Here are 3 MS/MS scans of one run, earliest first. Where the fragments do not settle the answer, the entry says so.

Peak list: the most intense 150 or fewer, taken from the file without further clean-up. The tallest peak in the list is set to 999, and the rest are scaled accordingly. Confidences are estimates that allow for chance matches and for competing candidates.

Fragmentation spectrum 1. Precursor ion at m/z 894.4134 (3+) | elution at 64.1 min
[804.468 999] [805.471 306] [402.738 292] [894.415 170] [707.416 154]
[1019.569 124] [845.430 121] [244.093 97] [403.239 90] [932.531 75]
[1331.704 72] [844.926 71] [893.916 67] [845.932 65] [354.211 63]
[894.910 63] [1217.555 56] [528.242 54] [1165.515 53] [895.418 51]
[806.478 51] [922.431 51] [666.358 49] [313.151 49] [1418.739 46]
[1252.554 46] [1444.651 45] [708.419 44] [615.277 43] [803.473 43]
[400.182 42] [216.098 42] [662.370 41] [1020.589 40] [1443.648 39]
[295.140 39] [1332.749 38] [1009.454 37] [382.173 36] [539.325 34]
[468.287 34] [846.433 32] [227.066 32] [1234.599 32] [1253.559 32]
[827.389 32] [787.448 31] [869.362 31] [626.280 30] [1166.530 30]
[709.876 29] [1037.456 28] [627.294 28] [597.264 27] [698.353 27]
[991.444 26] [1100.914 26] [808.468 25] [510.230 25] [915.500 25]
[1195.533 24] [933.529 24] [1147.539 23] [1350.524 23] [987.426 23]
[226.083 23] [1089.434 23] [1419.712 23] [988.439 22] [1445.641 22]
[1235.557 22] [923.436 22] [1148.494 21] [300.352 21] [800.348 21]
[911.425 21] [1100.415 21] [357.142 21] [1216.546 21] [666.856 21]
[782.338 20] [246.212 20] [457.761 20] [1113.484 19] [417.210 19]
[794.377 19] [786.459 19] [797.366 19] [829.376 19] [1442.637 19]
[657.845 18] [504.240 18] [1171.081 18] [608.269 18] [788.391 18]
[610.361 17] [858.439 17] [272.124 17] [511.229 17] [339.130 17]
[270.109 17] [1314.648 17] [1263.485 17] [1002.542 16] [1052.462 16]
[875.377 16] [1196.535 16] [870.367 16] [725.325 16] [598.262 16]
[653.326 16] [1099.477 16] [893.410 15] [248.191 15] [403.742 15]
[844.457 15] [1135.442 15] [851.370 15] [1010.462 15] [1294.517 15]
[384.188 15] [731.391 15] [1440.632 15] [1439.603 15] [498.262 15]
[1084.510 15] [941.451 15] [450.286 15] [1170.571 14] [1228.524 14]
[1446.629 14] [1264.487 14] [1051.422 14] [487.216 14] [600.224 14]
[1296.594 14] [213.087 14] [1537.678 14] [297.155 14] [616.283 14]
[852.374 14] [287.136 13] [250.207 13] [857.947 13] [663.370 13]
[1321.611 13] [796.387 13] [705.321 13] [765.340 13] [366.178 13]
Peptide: DQPDGSSLS[Phospho]PAQSPSQSQPPAASSLR[Label:13C(6)] (95%)
Share of listed intensity explained: 62%
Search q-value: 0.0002
Residues the ladder does not order: D1-Q2, P3-S6, S7-L8, P10-A11, P14-Q16, S23-R26
Fragment matches: 213.087 -> int. PD, 216.098 -> a2, 226.083 -> b2-H2O, 227.066 -> b2-NH3, 244.093 -> b2, 270.109 -> int. PDG, 272.124 -> int. SPS, 287.136 -> int. AQS, 297.155 -> int. PAQ, 313.151 -> a3, 354.211 -> y7++, 357.142 -> int. PDGS, 384.188 -> int. PAQS, 400.182 -> int. QSPS, 402.738 -> y8++, 403.239 -> y8++ iso1, 403.742 -> y8++ iso2, 457.761 -> y9-H2O++, 468.287 -> y4, 528.242 -> int. PSQSQ, 539.325 -> y5, 600.224 -> b6, 610.361 -> y6, 657.845 -> y13-NH3++, 666.358 -> y13++, 666.856 -> y13++ iso1, 707.416 -> y7, 708.419 -> y7 iso1, 709.876 -> y14++, 782.338 -> b8-H2O, 786.459 -> y8-H2O, 787.448 -> y8-NH3, 800.348 -> b8, 804.468 -> y8, 805.471 -> y8 iso1, 806.478 -> y8 iso2, 857.947 -> y17++, 869.362 -> b9-H3PO4, 870.367 -> b9-H3PO4 iso1, 894.415 -> precursor+++, 915.500 -> y9-NH3, 932.531 -> y9, 933.529 -> y9 iso1, 941.451 -> y18++, 1002.542 -> y10-NH3, 1019.569 -> y10, 1037.456 -> b11-H3PO4, 1135.442 -> b11, 1165.515 -> b12-H3PO4, 1170.571 -> y24-H3PO4++, 1171.081 -> y24-H3PO4++ iso1, 1234.599 -> y25-H3PO4++, 1252.554 -> b13-H3PO4, 1253.559 -> b13-H3PO4 iso1, 1263.485 -> b12, 1264.487 -> b12 iso1, 1331.704 -> y13, 1350.524 -> b13, 1418.739 -> y14

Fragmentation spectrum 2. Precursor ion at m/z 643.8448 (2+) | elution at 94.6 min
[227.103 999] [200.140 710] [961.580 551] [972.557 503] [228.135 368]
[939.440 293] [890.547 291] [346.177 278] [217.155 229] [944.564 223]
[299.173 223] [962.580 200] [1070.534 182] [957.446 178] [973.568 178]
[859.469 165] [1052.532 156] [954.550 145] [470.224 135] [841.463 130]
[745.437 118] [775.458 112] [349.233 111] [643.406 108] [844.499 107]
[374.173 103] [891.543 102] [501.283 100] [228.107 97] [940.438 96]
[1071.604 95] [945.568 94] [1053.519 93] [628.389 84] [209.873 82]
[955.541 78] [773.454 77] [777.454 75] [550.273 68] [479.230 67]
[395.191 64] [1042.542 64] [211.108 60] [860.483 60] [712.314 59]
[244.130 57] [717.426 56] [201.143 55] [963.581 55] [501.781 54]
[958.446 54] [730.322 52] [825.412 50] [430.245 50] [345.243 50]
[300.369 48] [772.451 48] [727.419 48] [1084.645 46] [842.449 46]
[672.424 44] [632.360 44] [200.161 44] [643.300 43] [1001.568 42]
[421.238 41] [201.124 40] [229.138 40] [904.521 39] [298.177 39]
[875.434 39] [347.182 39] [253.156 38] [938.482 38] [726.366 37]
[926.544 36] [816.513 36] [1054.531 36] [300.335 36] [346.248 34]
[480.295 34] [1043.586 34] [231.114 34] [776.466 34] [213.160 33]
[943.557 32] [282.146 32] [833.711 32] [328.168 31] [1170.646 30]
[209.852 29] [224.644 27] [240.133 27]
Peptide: NLALS[Phospho]R[Label:13C(6)]ESLVV (99%)
Share of listed intensity explained: 51%
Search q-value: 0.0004
Residues the ladder does not order: N1-L2, S5-S8
Fragment matches: 200.140 -> a2, 201.124 -> int. SL, 201.143 -> a2 iso1, 211.108 -> b2-NH3, 213.160 -> int. LV, 217.155 -> y2, 228.135 -> b2, 229.138 -> b2 iso1, 282.146 -> b3-NH3, 299.173 -> b3, 430.245 -> b8-H3PO4++, 470.224 -> b8-H2O++, 479.230 -> b8++, 777.454 -> y7-H3PO4, 859.469 -> b8-H3PO4, 875.434 -> y7, 890.547 -> y8-H3PO4, 891.543 -> y8-H3PO4 iso1, 939.440 -> b8-H2O, 940.438 -> b8-H2O iso1, 957.446 -> b8, 958.446 -> b8 iso1, 961.580 -> y9-H3PO4, 962.580 -> y9-H3PO4 iso1, 963.581 -> y9-H3PO4 iso2, 972.557 -> b9-H3PO4, 973.568 -> b9-H3PO4 iso1, 1042.542 -> a9, 1052.532 -> b9-H2O, 1070.534 -> b9

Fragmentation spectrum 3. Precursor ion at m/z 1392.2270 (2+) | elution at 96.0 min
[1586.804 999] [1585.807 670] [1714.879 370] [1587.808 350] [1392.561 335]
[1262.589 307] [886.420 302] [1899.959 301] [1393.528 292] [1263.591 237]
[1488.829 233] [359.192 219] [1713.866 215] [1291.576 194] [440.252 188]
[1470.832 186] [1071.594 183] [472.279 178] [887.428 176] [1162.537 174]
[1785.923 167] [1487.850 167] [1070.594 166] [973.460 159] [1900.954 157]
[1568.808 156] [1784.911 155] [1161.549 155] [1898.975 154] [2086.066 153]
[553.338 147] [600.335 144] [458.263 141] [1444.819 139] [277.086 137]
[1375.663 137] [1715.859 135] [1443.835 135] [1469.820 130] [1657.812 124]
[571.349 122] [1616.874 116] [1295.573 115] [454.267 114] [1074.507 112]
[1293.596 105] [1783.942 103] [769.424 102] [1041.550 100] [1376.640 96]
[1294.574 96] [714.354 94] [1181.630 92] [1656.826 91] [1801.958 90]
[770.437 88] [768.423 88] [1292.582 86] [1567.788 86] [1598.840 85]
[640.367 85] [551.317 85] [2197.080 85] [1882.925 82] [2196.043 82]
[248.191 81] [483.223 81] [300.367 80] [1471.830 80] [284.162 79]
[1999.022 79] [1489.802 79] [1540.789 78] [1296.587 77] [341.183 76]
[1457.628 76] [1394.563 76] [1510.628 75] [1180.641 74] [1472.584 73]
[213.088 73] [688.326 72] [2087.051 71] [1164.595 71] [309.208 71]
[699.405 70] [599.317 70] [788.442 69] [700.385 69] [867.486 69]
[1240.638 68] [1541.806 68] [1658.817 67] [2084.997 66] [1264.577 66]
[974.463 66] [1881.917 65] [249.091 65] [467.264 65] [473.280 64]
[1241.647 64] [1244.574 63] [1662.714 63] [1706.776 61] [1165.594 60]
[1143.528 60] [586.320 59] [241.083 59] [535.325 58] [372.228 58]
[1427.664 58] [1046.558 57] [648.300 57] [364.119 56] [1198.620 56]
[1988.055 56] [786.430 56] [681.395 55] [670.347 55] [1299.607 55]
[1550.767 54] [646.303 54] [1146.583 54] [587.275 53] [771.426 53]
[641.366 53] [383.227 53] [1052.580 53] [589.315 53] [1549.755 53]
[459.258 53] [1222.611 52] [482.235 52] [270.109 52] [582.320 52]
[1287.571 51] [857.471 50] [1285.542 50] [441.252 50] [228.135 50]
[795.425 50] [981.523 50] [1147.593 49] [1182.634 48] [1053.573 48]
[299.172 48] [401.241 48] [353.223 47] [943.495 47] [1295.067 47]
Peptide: ISTVAVQSVNAGAPLITSTSPTTATS[Phospho]PK[Label:2H(4)] (80%); or ISTVAVQSVNAGAPLITSTSPTTAT[Phospho]SPK[Label:2H(4)] (10%); or ISTVAVQSVNAGAPLITSTSPTT[Phospho]ATSPK[Label:2H(4)] (5%)
Fragment matches for the first candidate: 248.191 -> y2, 284.162 -> b3-H2O, 299.172 -> int. AVQ, 359.192 -> int. STVA, 383.227 -> b4-H2O, 401.241 -> b4, 454.267 -> b5-H2O, 472.279 -> b5, 473.280 -> b5 iso1, 553.338 -> b6-H2O, 571.349 -> b6, 587.275 -> y5, 681.395 -> b7-H2O, 688.326 -> y6, 699.405 -> b7, 768.423 -> b8-H2O, 769.424 -> b8-NH3, 786.430 -> b8, 788.442 -> y8-H3PO4, 867.486 -> b9-H2O, 886.420 -> y8, 887.428 -> y8 iso1, 973.460 -> y9, 974.463 -> y9 iso1, 981.523 -> b10-H2O, 1052.580 -> b11-H2O, 1070.594 -> b11, 1071.594 -> b11 iso1, 1074.507 -> y10, 1143.528 -> y11-H2O, 1161.549 -> y11, 1164.595 -> y12-H3PO4, 1165.594 -> y12-H3PO4 iso1, 1180.641 -> b13-H2O, 1181.630 -> b13-NH3, 1182.634 -> b13-NH3 iso1, 1244.574 -> y12-H2O, 1262.589 -> y12, 1263.591 -> y12 iso1, 1375.663 -> y13, 1487.850 -> y15-H3PO4, 1567.788 -> y15-H2O, 1568.808 -> y15-NH3, 1585.807 -> y15, 1586.804 -> y15 iso1, 1587.808 -> y15 iso2, 1656.826 -> y16, 1713.866 -> y17, 1714.879 -> y17 iso1, 1784.911 -> y18, 1785.923 -> y18 iso1, 1881.917 -> y19-NH3, 1882.925 -> y19-NH3 iso1, 1898.975 -> y19

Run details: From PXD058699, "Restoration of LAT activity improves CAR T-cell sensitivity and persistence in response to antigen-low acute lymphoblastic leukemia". Sample source (organism): Homo sapiens. Recorded for this sample: strain: Jurkat (CD22BBz CAR clone) co-incubated with NALM6; material: cells; time: 15 min co-incubation; extract: phosphopeptides (TiO2 and Fe-NTA enrichment); fraction: high pH fraction 6. For digestion, trypsin was used. Run on Q Exactive HF-X, fragmented with HCD.